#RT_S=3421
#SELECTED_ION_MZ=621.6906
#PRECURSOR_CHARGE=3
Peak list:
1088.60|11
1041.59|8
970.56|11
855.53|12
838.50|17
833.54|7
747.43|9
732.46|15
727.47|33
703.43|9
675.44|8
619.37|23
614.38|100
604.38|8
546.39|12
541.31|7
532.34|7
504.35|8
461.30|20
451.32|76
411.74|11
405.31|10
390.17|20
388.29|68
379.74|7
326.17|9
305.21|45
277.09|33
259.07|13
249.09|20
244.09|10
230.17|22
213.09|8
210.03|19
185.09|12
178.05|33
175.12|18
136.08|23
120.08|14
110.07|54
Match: M[+15.9949]ELK[+304.2071]ADQLYK[+304.2071]
ID confidence: 99%
Monoisotopic mass: 1862.0469 Da
Mass error: +1.7 ppm
Bonds covered: 8 of 9
Neutral mass: 1862.050 Da
Order not shown by the fragments: M1-E2
Peaks accounted for: immonium Y 136.08 | b2-CH4SO 213.09 | int. DQ 244.09 | a2 249.09 | b2-H2O 259.07 | b2 277.09 | whole tag 305.21 | b3-CH4SO 326.17 | b3 390.17 | b4^2 411.74 | y1 451.32 | int. K[+304.2071]A 504.35 | int. LK[+304.2071] 546.39 | y2 614.38 | int. K[+304.2071]AD 619.37 | int. ELK[+304.2071] 675.44 | y3 727.47 | int. LK[+304.2071]AD 732.46 | int. K[+304.2071]ADQ 747.43 | y4-NH3 838.50 | y4 855.53 | y5 970.56 | y6 1041.59

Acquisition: Species listed for the study: Acyrthosiphon pisum and Mus musculus. Sample conditions: material: tissue membrane protein fraction (pooled TMT mix of six tissues); tmt channels: kidney, heart, brain, liver, brown adipose tissue, white adipose tissue (2 replicates each), tissue mixture; extract: SDC-ACE enriched de-palmitoylated peptides; method: TMTpro labelling, high pH RP fractionation, Orbitrap Exploris 480, HCD; fraction: high pH fraction 05. Protease: trypsin. MS/MS fragmentation: HCD.